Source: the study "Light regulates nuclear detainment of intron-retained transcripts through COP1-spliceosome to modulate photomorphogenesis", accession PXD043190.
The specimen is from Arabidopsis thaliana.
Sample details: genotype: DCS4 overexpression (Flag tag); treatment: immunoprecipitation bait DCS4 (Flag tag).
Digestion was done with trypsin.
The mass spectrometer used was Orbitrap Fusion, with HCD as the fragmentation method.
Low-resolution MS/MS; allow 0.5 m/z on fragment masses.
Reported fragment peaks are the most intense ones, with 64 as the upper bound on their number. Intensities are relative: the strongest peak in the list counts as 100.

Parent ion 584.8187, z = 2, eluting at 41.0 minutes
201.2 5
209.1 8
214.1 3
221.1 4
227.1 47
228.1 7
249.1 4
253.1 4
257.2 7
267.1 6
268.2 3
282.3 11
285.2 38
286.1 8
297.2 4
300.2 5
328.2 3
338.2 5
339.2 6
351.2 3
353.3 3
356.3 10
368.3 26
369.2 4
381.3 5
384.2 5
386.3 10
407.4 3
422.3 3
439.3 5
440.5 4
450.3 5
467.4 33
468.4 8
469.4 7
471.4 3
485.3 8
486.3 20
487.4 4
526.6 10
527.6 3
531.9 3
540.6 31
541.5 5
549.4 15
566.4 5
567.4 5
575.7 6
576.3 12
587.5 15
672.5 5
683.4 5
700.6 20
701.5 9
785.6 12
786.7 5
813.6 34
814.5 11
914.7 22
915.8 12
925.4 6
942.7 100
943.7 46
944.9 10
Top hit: RITDTILEHA
Certainty: 99%
PTMs: none | Theoretical neutral mass: 1167.6248 Da | Matched intensity: 53% | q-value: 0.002 | Precursor neutral mass: 1167.623 Da | Cleavage: one end was not made by the enzyme | Stretches of unproven order: R1-D4
What each peak is: y_2+ at 227.1, y_3-H2O+ at 338.2, b_3-H2O+ at 353.3, y_3+ at 356.3, b_4+ at 486.3, b_4+ M+1 at 487.4, b_9++ at 540.6, p-H2O++ at 576.3, b_5+ at 587.5, b_6+ at 700.6, b_6+ M+1 at 701.5, a_7+ at 785.6, b_7+ at 813.6, b_7+ M+1 at 814.5, a_8+ at 914.7, b_8+ at 942.7, b_8+ M+1 at 943.7